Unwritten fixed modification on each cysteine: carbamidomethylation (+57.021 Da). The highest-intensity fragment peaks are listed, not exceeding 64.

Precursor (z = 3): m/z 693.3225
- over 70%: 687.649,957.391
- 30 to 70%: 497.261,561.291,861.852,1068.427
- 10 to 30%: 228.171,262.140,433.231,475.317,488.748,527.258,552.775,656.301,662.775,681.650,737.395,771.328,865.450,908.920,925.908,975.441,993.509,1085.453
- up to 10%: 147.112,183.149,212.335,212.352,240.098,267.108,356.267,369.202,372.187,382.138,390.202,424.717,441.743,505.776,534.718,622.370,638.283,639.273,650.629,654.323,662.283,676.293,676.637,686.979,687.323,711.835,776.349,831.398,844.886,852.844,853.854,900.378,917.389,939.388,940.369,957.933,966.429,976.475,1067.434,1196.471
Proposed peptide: KVKHEDQQQGEDEHQDK
Probability correct: 0.99
Modifications: none; Calculated mass: 2076.9461 Da; Bond coverage: 15 of 16; Order taken from the database: H4-E5
Explained peaks:
y8	957.39
p-NH3 3+	687.65
b9 2+	561.29
y14 2+	861.85
b8 2+	497.26
y9-NH3	1068.43
b6	737.40
b8-NH3 2+	488.75
y11-NH3 2+	662.78
y2	262.14
y4	527.26
y6	771.33
y15 2+	925.91
y16 2+	975.44
b15 2+	908.92
b9-NH3 2+	552.78
b8	993.51
b7 2+	433.23
y5	656.30
b7	865.45
y9	1085.45
b4-H2O	475.32
b2	228.17
y9-NH3 2+	534.72
b5	622.37
b11 2+	654.32
y9-H2O	1067.43
b3	356.27
b16 2+	966.43
y7	900.38
y3-H2O	372.19
b7-NH3 2+	424.72
p-H2O 3+	687.32
b6 2+	369.20
y1	147.11
y8-H2O	939.39
y5-NH3	639.27
y14-H2O 2+	852.84
y16 3+	650.63
y15-NH3 2+	917.39
y8-NH3	940.37
y11-H2O 2+	662.28
b12 2+	711.84
b14 2+	844.89
internal-HE	267.11
y3	390.20
b13 2+	776.35
internal-HED	382.14

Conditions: The sample was taken from Homo sapiens. The sample: material: breast milk. Fragmentation was done with HCD.